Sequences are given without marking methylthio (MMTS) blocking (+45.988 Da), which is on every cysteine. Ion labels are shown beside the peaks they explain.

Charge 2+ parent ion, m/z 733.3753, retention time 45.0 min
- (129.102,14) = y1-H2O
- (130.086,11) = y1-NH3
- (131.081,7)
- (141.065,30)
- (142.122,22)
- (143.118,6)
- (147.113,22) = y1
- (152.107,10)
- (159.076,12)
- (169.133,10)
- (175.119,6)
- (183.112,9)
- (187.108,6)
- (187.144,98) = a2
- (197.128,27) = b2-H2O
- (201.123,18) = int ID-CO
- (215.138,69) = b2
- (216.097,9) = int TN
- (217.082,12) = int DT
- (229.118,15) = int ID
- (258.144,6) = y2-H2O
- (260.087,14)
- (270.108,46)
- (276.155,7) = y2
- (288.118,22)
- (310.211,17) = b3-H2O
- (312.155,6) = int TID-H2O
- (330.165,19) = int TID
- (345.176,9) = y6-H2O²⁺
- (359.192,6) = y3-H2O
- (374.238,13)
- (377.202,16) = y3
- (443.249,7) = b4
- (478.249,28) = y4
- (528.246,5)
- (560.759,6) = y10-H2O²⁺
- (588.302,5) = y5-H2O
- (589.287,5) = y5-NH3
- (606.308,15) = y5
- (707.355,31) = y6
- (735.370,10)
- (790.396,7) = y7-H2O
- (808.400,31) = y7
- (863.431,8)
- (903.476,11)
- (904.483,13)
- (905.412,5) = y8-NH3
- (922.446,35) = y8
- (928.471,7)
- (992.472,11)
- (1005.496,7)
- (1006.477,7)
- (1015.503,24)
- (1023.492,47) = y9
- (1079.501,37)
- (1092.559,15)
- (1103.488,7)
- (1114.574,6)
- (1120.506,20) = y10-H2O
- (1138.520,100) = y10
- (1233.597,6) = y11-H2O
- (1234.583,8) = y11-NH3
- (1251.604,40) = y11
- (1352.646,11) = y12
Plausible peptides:
- LTIDTNTTQTTEK [90%]
Calculated monoisotopic mass: 1464.7308 Da; Backbone bonds with an ion: 12 of 12; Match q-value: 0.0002; Protein: PH domain-containing protein (AXG93_3437s1080, A0A176VZ43); Protein positions: 487-499; Neutral mass: 1464.736 Da

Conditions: Biological source: Marchantia polymorpha. The peptides result from digestion with trypsin. Instrument: Orbitrap Exploris 480 (fragmentation by HCD).